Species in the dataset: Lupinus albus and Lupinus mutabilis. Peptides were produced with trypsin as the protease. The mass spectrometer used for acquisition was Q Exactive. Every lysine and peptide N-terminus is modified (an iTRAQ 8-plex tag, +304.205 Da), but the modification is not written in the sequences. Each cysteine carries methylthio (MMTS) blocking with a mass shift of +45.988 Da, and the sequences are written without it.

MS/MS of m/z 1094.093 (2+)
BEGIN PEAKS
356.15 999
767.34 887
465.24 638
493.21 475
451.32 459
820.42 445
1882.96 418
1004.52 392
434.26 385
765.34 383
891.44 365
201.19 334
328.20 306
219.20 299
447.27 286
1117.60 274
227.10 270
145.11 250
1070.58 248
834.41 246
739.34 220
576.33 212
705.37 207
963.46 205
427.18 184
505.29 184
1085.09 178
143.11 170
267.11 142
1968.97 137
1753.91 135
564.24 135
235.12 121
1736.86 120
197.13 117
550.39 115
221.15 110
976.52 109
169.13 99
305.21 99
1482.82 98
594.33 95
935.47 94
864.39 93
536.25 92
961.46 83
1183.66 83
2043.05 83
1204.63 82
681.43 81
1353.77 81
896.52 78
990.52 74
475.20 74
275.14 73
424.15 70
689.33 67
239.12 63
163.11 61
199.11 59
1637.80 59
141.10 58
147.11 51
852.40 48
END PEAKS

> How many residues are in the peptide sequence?
A total of 15 residues.

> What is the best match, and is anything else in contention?
  EAAEEGLISSSQMVK	0.99

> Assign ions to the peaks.
305.21 is tag ion, 434.26 is b1, 451.32 is y1, 505.29 is b2, 550.39 is y2, 576.33 is b3, 681.43 is y3, 705.37 is b4, 834.41 is b5, 891.44 is b6, 896.52 is y5, 976.52 is a7, 1004.52 is b7, 1070.58 is y7, 1085.09 is parent-H2O^2, 1117.60 is b8, 1183.66 is y8, 1204.63 is b9, 1353.77 is y10, 1482.82 is y11, 1637.80 is b13, 1736.86 is b14, 1753.91 is y14

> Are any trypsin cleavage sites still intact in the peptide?
There are none.

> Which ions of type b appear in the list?
b1, b2, b3, b4, b5, b6, b7, b8, b9, b13 and b14.

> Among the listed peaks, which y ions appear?
y1, y2, y3, y5, y7, y8, y10, y11 and y14.

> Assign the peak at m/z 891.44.
Identity of m/z 891.44: b6 - the first 6 residues (EAAEEG), charge 1+.